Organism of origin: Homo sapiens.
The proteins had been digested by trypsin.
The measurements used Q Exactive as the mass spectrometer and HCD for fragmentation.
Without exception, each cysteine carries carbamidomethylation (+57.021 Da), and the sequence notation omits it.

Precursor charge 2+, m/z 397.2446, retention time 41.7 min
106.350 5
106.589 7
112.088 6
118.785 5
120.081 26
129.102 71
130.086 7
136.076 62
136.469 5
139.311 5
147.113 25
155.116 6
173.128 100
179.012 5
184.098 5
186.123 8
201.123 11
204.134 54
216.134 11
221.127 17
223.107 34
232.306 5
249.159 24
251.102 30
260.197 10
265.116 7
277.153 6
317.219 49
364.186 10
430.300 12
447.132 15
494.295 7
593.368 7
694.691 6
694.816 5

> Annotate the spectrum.
y1 +K (147.113), y2 +G (204.134), y3 +I (317.219), y4 +I (430.300), y5 +Y (593.368), b2 +LS (201.123), b3 +Y (364.186), y1-H2O (129.102), y1-NH3 (130.086), y2-H2O (186.123), a2 (173.128), int SY-CO (223.107), int YI-CO (249.159), int SY (251.102), int YI (277.153), Imm-Y (136.076)

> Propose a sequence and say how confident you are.
* LSYIIGK (prob. 0.90)
* ISYIIGK (prob. 0.05)
These differ only by I and L, which have the same mass.

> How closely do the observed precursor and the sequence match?
That is an error of +0.1 ppm, since the calculated m/z is 397.2445.

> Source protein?
Complement C3 (C3, P01024), residues 1618 to 1624; it is shared, with other genes numbering 1.

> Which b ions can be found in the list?
b2 and b3.